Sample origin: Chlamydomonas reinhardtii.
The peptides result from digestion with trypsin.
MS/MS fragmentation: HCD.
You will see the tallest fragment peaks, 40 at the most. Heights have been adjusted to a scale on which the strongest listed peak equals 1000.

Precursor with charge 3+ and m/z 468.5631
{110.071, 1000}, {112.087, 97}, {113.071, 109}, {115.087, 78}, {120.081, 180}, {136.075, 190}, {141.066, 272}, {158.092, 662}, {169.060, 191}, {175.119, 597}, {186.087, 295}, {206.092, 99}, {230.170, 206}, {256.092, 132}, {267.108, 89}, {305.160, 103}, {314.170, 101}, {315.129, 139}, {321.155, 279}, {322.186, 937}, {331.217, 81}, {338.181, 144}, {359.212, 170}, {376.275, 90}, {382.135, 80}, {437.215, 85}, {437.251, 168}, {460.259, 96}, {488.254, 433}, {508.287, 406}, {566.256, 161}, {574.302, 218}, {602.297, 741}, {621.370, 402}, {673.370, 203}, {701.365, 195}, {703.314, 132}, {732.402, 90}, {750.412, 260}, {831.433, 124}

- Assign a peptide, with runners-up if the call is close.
  #1 (tmt)-EENVHEDFR 99%

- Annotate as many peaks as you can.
  immonium H 110.07; y2 322.19; b3 602.30; y1-NH3 158.09; y1 175.12; b2 488.25; a3 574.30; cleaved tag 230.17; a4 673.37; b4 701.37; immonium F 120.08; b1 359.21; y4 566.26; y5 703.31; y2-NH3 305.16; immonium R-NH3 112.09; a2 460.26; internal HE 267.11; y3 437.22; a1 331.22; internal HED 382.14